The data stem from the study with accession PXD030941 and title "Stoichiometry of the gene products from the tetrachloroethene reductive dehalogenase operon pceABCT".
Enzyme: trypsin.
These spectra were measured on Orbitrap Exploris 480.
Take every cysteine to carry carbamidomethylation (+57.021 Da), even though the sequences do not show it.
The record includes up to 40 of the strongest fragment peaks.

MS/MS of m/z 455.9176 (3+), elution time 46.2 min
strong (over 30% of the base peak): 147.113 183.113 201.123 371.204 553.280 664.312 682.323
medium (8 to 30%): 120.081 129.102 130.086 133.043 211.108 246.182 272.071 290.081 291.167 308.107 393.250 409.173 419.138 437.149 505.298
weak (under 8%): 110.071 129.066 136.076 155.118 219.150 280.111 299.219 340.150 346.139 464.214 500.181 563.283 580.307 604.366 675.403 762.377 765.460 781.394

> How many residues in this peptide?
13 residues.

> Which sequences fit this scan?
KYDGVQAVTISGK
Probability: 99%

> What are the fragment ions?
y1 147.113 | y1-H2O 129.102 | y1-NH3 130.086 | y5 505.298 | y3 291.167 | b5 563.283 | y6 604.366 | imm. Y 136.076 | b4 464.214 | b7 762.377 | y7 675.403

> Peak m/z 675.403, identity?
m/z 675.403 is due to y7, that is, the last 7 residues (AVTISGK), charge 1+.

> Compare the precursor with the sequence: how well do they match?
A theoretical m/z of 455.9173 puts the error at +0.7 ppm.

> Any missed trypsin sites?
1 found, after K1.